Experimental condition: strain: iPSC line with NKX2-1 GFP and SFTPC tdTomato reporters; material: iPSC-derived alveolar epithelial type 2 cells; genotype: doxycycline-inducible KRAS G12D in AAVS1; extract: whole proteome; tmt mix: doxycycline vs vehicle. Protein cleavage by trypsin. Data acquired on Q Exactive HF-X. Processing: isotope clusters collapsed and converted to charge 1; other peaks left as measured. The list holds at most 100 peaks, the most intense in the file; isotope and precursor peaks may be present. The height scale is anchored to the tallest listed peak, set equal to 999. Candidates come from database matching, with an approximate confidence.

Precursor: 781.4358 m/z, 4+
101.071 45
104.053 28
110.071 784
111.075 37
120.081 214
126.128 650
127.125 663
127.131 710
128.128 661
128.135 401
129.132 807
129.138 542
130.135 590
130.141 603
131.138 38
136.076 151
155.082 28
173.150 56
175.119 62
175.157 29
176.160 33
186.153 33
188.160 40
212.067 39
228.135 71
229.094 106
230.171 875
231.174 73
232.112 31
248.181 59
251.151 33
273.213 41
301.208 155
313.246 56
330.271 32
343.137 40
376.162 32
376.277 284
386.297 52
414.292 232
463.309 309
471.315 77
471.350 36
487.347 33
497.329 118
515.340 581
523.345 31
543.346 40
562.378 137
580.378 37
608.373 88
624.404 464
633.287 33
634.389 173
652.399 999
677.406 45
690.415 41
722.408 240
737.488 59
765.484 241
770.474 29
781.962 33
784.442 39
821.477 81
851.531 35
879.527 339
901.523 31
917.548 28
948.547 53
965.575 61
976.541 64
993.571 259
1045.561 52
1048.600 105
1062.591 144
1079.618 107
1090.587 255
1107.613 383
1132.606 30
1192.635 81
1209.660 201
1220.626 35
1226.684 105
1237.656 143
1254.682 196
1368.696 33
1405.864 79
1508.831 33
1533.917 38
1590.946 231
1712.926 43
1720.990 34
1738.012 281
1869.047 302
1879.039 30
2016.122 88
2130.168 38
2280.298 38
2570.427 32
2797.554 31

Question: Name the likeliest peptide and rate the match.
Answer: (+229.16)-AITHLNNNFMFGQK(+229.16)LNVC(+57.02)VSK(+229.16)
How sure: confident

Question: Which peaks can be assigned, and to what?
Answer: imm Q (101.071), imm M (104.053), imm H (110.071), imm H iso1 (111.075), imm F (120.081), tag reporter (126.128), tag reporter (127.125), tag reporter (127.131), tag reporter (128.128), tag reporter (128.135), tag reporter (129.132), tag reporter (129.138), tag reporter (130.135), tag reporter (130.141), tag reporter (131.138), internal LN (228.135), internal NN (229.094), intact tag (230.171), intact tag iso1 (231.174), internal HL (251.151), a1 (273.213), b1 (301.208), internal NNN (343.137), internal NNF (376.162), y1 (376.277), a2 (386.297), b2 (414.292), y2 (463.309), internal K(+229.16)L (471.350), a3 (487.347), b3-H2O (497.329), b3 (515.340), internal GQK(+229.16) (543.346), y3 (562.378), a4 (624.404), b4-H2O (634.389), b4 (652.399), internal FGQK(+229.16) (690.415), y4 (722.408), a5 (737.488), b5 (765.484), y5 (821.477), a6 (851.531), b6 (879.527), a7 (965.575), b7-NH3 (976.541), b7 (993.571), y7 (1048.600), a8 (1079.618), b8-NH3 (1090.587), b8 (1107.613), a9 (1226.684), b9-NH3 (1237.656), b9 (1254.682), b10-NH3 (1368.696), y8 (1405.864), y9 (1533.917), y10 (1590.946), y11-NH3 (1720.990), y11 (1738.012), y12 (1869.047), y13 (2016.122), y14 (2130.168)

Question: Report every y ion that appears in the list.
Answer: y1, y2, y3, y4, y5, y7, y8, y9, y10, y11, y12, y13 and y14.

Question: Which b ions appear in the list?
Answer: b1, b2, b3, b4, b5, b6, b7, b8 and b9.

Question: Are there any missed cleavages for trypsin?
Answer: The peptide has 1, after K14.

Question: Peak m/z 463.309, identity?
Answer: m/z 463.309 is y2: the last 2 residues (SK), charge 1+.